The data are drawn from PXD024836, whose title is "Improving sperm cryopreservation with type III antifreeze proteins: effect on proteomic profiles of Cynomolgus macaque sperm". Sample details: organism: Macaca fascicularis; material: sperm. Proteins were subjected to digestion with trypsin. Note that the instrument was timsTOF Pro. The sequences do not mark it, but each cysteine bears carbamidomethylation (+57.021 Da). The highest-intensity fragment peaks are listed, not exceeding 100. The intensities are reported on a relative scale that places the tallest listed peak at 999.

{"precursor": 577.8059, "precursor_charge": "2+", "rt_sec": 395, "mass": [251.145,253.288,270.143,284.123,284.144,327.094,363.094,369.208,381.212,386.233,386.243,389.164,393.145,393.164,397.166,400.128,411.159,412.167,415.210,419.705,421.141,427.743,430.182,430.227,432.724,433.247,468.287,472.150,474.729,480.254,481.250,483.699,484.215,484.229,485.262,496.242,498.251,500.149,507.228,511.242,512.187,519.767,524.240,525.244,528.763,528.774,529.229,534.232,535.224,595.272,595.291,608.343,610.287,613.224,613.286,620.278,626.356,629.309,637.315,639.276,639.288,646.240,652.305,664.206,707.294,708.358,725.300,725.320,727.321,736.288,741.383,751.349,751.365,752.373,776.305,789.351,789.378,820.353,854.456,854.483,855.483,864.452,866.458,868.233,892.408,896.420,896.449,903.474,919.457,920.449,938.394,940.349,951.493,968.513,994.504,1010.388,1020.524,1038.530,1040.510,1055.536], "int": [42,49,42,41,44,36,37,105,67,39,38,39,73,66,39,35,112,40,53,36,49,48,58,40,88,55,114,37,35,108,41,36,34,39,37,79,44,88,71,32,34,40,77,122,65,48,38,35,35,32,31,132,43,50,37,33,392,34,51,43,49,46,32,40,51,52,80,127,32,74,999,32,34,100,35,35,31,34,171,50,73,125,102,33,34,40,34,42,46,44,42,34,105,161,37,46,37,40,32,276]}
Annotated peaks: 468.29 [y4] | 626.36 [y6] | 741.38 [y7] | 854.48 [y8] | 427.74 [y8++] | 968.51 [y9] | 1055.54 [y10] | 608.34 [y6-H2O] | 951.49 [y9-NH3] | 1038.53 [y10-NH3] | 519.77 [y10-NH3++] | 284.12 [b3-NH3] | 511.24 [b5-H2O] | 919.46 [b9-H2O] | 920.45 [b9-NH3] | 496.24 [b10-NH3++] | 411.16 [internal DGTH]
Peptide candidates: {"VSNIDGTHIAK": 0.99}
Modifications: none
Chemical formula: C49H83N15O17
Mass error: -10.3 ppm
Backbone bonds with an ion: 6 of 10
Precursor neutral mass: 1153.597 Da
Stretches of unproven order: G6-T7, H8-K11